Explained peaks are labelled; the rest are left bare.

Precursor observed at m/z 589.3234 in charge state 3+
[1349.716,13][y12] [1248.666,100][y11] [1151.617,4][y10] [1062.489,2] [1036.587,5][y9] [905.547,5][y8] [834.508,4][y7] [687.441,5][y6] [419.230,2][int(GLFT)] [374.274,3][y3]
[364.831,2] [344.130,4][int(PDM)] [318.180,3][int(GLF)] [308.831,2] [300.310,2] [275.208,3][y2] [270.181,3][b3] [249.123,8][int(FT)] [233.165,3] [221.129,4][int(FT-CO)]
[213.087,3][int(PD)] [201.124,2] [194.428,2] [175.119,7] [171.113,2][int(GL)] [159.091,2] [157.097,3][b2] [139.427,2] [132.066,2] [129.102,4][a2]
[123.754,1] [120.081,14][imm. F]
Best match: VGLFTPDMAFEAIVKK
ID confidence: 99%
Theoretical neutral mass: 1764.9484 Da | Explained intensity: 87% | Backbone bonds with an ion: 11 of 15 | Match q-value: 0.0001

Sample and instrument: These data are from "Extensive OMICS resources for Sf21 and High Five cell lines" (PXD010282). Species listed for the study: Spodoptera frugiperda and Trichoplusia ni. Recorded for this sample: strain: High Five; material: cells; extract: tryptic peptides, high pH reversed-phase prefractionated; method: MaxQuant Andromeda peak list, HCD FTMS. Proteolytic enzyme: trypsin. Fragments with a clear isotope pattern were recalculated as singly charged ions.